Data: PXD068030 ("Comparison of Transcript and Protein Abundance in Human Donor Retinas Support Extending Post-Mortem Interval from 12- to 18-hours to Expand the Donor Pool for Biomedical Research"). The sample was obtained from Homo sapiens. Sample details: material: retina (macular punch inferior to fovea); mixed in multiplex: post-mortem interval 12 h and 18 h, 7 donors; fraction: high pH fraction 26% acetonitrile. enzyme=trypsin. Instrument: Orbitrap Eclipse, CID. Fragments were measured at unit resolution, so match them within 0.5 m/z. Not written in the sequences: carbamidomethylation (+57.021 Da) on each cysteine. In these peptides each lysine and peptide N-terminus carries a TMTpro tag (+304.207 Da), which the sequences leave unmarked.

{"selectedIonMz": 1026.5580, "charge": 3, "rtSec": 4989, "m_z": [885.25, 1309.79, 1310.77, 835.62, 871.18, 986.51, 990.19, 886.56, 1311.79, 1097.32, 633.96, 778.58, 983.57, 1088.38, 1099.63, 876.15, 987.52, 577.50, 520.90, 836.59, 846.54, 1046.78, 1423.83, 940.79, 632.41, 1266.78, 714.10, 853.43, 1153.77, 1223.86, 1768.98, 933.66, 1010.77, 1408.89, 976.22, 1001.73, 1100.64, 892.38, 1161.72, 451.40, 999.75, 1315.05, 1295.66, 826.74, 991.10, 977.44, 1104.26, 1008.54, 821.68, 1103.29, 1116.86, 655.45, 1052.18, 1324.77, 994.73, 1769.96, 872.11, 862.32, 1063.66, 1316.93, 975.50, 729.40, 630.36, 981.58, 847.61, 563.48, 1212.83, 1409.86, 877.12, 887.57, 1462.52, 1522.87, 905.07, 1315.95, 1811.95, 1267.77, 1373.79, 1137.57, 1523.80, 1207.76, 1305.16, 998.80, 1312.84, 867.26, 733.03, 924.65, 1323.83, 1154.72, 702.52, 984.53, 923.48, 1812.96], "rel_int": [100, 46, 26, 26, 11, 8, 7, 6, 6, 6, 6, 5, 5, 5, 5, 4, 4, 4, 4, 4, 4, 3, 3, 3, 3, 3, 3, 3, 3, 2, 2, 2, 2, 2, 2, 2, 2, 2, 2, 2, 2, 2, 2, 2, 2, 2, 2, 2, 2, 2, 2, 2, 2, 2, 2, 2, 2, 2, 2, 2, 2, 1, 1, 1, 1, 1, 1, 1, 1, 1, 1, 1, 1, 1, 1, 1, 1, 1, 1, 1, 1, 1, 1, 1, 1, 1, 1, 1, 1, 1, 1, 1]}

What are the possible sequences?
- VIDVDHGIICENVPIITPAGEVVASR | 99%

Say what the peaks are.
520.90 -> b7^2+ | 577.50 -> b8^2+ | 632.41 -> b3 | 633.96 -> b9^2+ | 714.10 -> b10^2+ | 778.58 -> b11^2+ | 835.62 -> b12^2+ | 846.54 -> b5 | 847.61 -> b5 M+1 | 876.15 -> b13-H2O^2+ | 885.25 -> b13^2+ | 933.66 -> b14^2+ | 983.57 -> b6 | 984.53 -> b6 M+1 | 986.51 -> y10 | 987.52 -> y10 M+1 | 990.19 -> b15^2+ | 1010.77 -> y19-H2O^2+ | 1046.78 -> b16^2+ | 1097.32 -> b17^2+ | 1099.63 -> y11 | 1100.64 -> y11 M+1 | 1153.77 -> b8 | 1154.72 -> b8 M+1 | 1223.86 -> y23^2+ | 1266.78 -> b9 | 1267.77 -> b9 M+1 | 1309.79 -> y13 | 1310.77 -> y13 M+1 | 1768.98 -> b13 | 1769.96 -> b13 M+1

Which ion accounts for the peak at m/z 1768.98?
You are looking at b13 at m/z 1768.98, which corresponds to the first 13 residues (VIDVDHGIICENV), charge 1+.